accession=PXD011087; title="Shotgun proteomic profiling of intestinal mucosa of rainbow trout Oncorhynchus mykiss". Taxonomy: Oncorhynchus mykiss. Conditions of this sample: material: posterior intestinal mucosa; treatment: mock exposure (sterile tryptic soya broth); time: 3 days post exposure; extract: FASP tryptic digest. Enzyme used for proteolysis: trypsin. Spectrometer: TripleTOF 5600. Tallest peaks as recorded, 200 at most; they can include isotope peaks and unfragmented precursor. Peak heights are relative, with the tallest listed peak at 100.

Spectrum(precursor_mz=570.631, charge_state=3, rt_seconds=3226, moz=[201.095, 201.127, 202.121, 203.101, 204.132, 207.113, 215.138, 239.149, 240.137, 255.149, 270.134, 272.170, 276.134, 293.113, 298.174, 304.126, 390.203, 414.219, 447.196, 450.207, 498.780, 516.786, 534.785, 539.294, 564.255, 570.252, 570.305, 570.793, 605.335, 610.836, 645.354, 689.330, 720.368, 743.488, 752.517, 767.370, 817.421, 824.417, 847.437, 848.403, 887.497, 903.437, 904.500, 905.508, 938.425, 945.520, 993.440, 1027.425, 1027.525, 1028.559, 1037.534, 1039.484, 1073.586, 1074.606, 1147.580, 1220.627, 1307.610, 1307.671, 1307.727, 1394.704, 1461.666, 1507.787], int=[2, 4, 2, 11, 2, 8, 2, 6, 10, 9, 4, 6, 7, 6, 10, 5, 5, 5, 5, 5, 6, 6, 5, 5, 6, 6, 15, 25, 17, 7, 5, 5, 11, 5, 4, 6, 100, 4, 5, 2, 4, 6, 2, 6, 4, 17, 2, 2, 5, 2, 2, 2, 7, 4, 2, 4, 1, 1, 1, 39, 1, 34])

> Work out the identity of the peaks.
817.421 (y7); 1394.704 (y12); 1507.787 (y13); 605.335 (y5); 945.520 (y8); 203.101 (b2); 720.368 (y6); 298.174 (b3-H2O); 255.149 (y2-NH3); 276.134 (internal FQ); 1073.586 (y9); 610.836 (y10++); 272.170 (y2); 689.330 (y12-NH3++); 1220.627 (y10); 215.138 (internal TL); 1307.671 (y11)

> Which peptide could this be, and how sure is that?
TTLSSFQKPDFSVPR [99%]

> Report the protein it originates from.
Sorting nexin (A0A8K9XDF8), residues 87 to 101; it is shared, with other genes numbering 11.

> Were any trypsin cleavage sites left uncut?
The peptide contains none.

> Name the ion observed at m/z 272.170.
m/z 272.170 is identified as y2, representing the last 2 residues (PR), charge 1+.

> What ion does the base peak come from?
At m/z 817.421: y7, corresponding to the last 7 residues (PDFSVPR), charge 1+.